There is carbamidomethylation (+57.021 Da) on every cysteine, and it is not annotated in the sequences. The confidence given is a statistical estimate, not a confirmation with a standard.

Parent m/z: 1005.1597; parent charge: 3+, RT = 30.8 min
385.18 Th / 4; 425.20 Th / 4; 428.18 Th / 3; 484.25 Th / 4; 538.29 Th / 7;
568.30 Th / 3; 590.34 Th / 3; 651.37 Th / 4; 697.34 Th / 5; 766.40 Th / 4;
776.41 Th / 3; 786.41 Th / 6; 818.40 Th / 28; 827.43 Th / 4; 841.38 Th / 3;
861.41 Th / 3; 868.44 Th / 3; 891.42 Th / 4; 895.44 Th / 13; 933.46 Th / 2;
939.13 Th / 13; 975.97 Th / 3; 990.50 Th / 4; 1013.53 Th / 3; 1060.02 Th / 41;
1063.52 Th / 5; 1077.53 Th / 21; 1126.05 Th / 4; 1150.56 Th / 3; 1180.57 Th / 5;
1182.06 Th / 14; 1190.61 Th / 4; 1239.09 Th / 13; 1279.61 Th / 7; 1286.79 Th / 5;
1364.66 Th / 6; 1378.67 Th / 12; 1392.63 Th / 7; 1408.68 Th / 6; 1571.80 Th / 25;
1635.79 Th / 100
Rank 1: PTPEILDEPASEVPSSSSISVDADKM[Oxidation]APK, 0.99
Calculated mass: 3012.4485 Da; Precursor mass error: +2.9 ppm; Explained intensity: 82%; Bond coverage: 17 of 28; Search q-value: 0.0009; Protein match: Small ribosomal subunit protein uS10c (RPS10, Q9LK61); Residues: 64-92; Protein's organism: Arabidopsis thaliana; Cleavage: one end was not made by the enzyme
Fragment annotation: 590.34 (y5), 776.41 (y7), 891.42 (y8), 990.50 (y9), 1077.53 (y10), 1190.61 (y11), 1364.66 (y13), 1635.79 (y16), 818.40 (y16²⁺), 975.97 (y19²⁺), 1060.02 (y21²⁺), 1182.06 (y23²⁺), 939.13 (y27³⁺), 425.20 (b4), 538.29 (b5), 651.37 (b6), 766.40 (b7), 895.44 (b8), 1063.52 (b10), 1150.56 (b11), 1279.61 (b12), 1378.67 (b13), 1013.53 (y10-CH4SO), 1571.80 (y16-CH4SO), 697.34 (PEILDE internal)

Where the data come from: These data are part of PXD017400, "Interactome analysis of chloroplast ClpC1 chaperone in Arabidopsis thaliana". Species of origin: Arabidopsis thaliana. Strep-Tactin XT affinity purification, SDS-PAGE, 6 gel slices per lane, in-gel trypsin digestion, nanoLC C18 100 min gradient, Q Exactive data-dependent MS/MS. Sample conditions: material: rosette leaf, StrepTactin affinity eluate. Digestion of the proteins employed trypsin. Run on Q Exactive.